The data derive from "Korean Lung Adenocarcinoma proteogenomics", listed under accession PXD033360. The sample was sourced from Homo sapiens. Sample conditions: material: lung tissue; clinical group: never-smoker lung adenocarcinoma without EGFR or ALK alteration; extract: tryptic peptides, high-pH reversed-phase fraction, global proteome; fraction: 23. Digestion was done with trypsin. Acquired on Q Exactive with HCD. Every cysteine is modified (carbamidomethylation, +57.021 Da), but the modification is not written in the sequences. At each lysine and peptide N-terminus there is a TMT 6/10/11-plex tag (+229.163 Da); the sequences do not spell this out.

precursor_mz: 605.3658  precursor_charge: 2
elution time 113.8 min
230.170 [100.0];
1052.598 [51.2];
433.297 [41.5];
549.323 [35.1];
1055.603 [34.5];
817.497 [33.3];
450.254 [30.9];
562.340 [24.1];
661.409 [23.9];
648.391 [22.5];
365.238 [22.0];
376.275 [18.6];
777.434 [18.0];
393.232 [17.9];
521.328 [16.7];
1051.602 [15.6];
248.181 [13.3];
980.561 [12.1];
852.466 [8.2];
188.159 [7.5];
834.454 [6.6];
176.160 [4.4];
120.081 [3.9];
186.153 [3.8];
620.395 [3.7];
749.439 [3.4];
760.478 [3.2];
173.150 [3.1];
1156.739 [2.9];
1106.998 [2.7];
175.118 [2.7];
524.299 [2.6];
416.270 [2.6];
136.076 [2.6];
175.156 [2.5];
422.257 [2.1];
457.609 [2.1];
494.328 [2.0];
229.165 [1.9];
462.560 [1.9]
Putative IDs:
#1 YGVVEGK [near certain]
Elemental formula: C50[13C]8H94N10[15N]2O15
Calculated monoisotopic mass: 1208.7171 Da
Intensity explained: 71%
Bonds covered: 6 of 6
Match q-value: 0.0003
Source protein: Fructose-2,6-bisphosphatase TIGAR (TIGAR, Q9NQ88)
Organism: Homo sapiens
Neutral mass: 1208.717 Da
Labelled peaks: immonium Y = 136.076, whole tag = 230.170, a1+ = 365.238, y1+ = 376.275, b1+ = 393.232, y2-NH3+ = 416.270, a2+ = 422.257, y2+ = 433.297, b2+ = 450.254, a3+ = 521.328, b3+ = 549.323, y3+ = 562.340, a4+ = 620.395, b4+ = 648.391, y4+ = 661.409, a5+ = 749.439, y5+ = 760.478, b5+ = 777.434, y6+ = 817.497, b6+ = 834.454